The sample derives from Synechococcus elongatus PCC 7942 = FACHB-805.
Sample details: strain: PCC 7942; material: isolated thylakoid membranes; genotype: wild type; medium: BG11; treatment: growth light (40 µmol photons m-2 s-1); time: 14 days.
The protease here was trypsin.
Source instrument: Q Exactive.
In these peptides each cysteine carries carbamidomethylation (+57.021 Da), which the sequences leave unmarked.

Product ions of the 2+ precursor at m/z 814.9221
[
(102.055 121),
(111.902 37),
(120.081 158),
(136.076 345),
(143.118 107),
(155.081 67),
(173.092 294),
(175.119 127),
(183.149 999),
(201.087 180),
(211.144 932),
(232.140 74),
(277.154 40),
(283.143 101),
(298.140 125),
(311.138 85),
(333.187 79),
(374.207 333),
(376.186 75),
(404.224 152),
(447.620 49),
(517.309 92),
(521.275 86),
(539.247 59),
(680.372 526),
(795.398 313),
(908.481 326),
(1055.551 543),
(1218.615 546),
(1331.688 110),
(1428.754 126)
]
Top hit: AEPLYFLDYLATGR [firm, 99%]
PTMs: none
Elemental formula: C77H113N17O22
Matched intensity: 96%
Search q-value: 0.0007
Organism: Synechococcus elongatus
Observed mass: 1627.830 Da
Specificity: one end was not made by the enzyme
Matched peaks:
- 175.119: y1
- 232.140: y2
- 333.187: y3
- 404.224: y4
- 517.309: y5
- 680.372: y6
- 795.398: y7
- 908.481: y8
- 1055.551: y9
- 1218.615: y10
- 1331.688: y11
- 1428.754: y12
- 201.087: b2
- 298.140: b3
- 173.092: a2
- 183.149: int(PL-CO)
- 211.144: int(PL)
- 277.154: int(LY)
- 283.143: int(YF-CO)
- 311.138: int(YF)
- 374.207: int(PLY)
- 376.186: int(FLD)
- 521.275: int(PLYF)
- 539.247: int(YFLD)
- 102.055: imm(E)
- 120.081: imm(F)
- 136.076: imm(Y)